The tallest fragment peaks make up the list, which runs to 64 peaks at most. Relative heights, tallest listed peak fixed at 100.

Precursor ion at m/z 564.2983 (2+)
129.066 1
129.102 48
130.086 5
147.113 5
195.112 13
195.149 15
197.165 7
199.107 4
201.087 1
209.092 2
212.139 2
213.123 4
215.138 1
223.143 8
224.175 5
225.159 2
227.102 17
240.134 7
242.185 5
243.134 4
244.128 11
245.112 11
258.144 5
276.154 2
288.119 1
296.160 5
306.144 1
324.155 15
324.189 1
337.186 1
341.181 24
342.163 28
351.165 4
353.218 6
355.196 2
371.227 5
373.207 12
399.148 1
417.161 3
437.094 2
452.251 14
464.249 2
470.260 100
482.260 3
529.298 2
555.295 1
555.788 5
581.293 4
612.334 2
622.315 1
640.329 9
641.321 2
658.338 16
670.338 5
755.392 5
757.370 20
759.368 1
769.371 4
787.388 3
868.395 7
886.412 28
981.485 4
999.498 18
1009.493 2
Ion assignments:
- 147.113: y1 +K
- 276.154: y2 +E
- 373.207: y3 +P
- 470.260: y4 +P
- 670.338: y6 +AE
- 757.370: y7 +S
- 886.412: y8 +E
- 999.498: y9 +L
- 242.185: b2 +KL
- 371.227: b3 +E
- 529.298: b5 +SA
- 658.338: b6 +E
- 755.392: b7 +P
- 981.485: b9 +PE
- 129.102: y1-18
- 130.086: y1-17
- 258.144: y2-18
- 355.196: y3-18
- 452.251: y4-18
- 581.293: y5-18
- 868.395: y8-18
- 224.175: b2-18
- 225.159: b2-17
- 353.218: b3-18
- 640.329: b6-18
- 555.295: parent-18^2+
- 555.788: parent-17^2+
- 195.112: internal PP
- 199.107: internal EP-28
- 201.087: internal AE
- 209.092: internal EP-18
- 215.138: internal LE-28
- 227.102: internal EP
- 243.134: internal LE
- 288.119: internal ESA
- 306.144: internal EPP-18
- 324.155: internal EPP
- 417.161: internal ESAE
Match: KLESAEPPEK (prob. 99%)
Modified residues: none | Formula: C49H82N12O18 | Error: -4.4 ppm | Intensity explained: 72% | Bond coverage: 9 of 9 | Source protein: AT-rich interactive domain-containing protein 3A (ARID3A, Q99856) | Position in protein: 452-461

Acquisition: The origin of the sample is Homo sapiens. Fragmentation used: HCD.